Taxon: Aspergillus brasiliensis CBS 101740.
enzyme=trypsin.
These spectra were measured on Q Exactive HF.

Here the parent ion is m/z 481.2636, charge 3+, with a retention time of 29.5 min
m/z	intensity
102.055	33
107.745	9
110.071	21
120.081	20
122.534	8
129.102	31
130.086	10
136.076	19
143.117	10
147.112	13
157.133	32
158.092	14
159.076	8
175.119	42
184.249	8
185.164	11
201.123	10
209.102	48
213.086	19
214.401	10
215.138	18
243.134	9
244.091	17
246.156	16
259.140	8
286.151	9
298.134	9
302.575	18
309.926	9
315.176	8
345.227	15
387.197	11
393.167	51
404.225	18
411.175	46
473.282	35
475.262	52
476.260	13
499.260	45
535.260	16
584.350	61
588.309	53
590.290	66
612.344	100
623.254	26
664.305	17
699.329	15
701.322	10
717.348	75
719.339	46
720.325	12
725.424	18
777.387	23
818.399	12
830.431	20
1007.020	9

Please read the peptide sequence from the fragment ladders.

The 3+ precursor ion, m/z 481.2636, has neutral mass 1440.769 Da.

y series, C-terminal residue first, counted from water plus a proton (19.018):
y1 175.119: +156.101 = R
y2 246.156: +71.037 = A
y3 345.227: +99.071 = V
y4 473.282: +128.055 = Q
y5 588.309: +115.027 = D
y6 717.348: +129.039 = E
y7 830.431: +113.083 = L/I
Whole peptide (MH+) minus the last y ion: 611.35 = residues not identified by this step

b series | from N-terminus | start H+ (1.007):
b? 315.176: +314.169 = a gap that could be K + W
b? 499.260: +184.084 = a gap that could be P + S
b? 612.344: +113.084 = L/I
b? 725.424: +113.080 = L/I

Putting the steps together: [314.169][184.084]LLEDQVAR. This is not a full sequence. Leu and Ile weigh the same, so both are written L.

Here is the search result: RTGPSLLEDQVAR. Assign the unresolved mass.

The gap of 314.169 is RTG, calculated 314.170.
The gap of 184.084 is PS, calculated 184.085.
Its calculated mass is 1440.768 Da, and the precursor gives 1440.769.

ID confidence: confident
Peak annotations:
  612.344 b6
  717.348 y6
  584.350 a6
  588.309 y5
  475.262 precursor-H2O³⁺
  499.260 b5
  175.119 y1
  473.282 y4
  102.055 imm(E)
  830.431 y7
  725.424 b7
  246.156 y2
  699.329 y6-H2O
  345.227 y3
  158.092 b3²⁺
  315.176 b3